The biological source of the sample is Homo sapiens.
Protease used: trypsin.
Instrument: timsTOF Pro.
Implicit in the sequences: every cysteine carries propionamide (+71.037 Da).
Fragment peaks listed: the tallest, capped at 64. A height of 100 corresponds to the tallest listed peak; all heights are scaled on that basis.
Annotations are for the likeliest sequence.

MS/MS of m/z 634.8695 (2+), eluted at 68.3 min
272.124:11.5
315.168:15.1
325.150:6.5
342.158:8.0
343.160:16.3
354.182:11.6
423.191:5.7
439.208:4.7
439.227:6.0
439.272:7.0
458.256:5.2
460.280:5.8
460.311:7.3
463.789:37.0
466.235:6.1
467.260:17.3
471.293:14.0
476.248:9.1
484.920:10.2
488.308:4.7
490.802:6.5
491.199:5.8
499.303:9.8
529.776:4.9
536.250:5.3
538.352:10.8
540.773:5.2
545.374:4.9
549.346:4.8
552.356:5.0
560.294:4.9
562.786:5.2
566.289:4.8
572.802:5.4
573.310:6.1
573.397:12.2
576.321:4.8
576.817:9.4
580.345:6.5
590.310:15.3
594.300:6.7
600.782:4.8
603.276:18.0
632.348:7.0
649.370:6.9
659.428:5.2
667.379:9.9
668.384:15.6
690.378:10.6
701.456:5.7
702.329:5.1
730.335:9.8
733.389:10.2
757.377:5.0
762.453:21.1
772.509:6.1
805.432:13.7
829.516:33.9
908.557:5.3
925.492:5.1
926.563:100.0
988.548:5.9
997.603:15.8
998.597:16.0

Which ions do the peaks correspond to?
460.311 y4
573.397 y5
701.456 y6
829.516 y8
926.563 y9
463.789 y9^2
997.603 y10
499.303 y10^2
272.124 b3
343.160 b4
908.557 y9-18
325.150 b4-18
423.191 b5-17
315.168 a4
467.260 int PGAQI
580.345 int PGAQIL
998.597 y10 13C

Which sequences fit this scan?
#1 N[Deamidated]GVAPGAQILSIK (0.95)

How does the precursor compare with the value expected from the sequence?
m/z (calc) = 634.8641; error = +8.5 ppm.

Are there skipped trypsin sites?
No, none.